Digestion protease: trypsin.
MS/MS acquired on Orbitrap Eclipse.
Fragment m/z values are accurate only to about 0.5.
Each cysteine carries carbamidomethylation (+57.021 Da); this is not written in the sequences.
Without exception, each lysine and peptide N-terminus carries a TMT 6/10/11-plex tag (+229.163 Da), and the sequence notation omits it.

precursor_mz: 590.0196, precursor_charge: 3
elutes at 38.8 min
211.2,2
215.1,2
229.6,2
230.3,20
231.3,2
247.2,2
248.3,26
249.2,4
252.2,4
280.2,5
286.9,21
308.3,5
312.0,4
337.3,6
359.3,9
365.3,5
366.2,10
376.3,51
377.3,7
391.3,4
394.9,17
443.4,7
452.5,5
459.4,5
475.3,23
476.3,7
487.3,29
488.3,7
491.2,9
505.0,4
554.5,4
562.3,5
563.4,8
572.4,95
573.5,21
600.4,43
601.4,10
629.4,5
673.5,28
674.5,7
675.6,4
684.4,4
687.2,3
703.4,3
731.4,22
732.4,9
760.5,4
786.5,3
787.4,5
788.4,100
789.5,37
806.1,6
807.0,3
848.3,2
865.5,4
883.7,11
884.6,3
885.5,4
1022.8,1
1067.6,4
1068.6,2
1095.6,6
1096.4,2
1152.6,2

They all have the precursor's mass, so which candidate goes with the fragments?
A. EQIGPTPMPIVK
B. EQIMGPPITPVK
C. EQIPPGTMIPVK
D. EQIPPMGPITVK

Selected: B, EQIMGPPITPVK. Number of matched b and y ions: 5 for A, 16 for B, 8 for C and 6 for D.

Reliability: 99%
Interpreted peaks: 286.9 = y3 2+, 337.3 = y4 2+, 359.3 = b1 or y1-NH3, 366.2 = b4 2+, 376.3 = y1, 377.3 = y1 M+1, 394.9 = b5 2+, 443.4 = b6 2+, 459.4 = a2, 475.3 = y2, 476.3 = y2 M+1, 487.3 = b2, 488.3 = b2 M+1, 491.2 = y7 2+, 572.4 = y3, 573.5 = y3 M+1, 600.4 = b3, 601.4 = b3 M+1, 673.5 = y4, 674.5 = y4 M+1, 703.4 = a4, 731.4 = b4, 732.4 = b4 M+1, 786.5 = y5, 788.4 = b5, 789.5 = b5 M+1, 883.7 = y6, 884.6 = y6 M+1, 885.5 = b6, 1095.6 = b8, 1096.4 = b8 M+1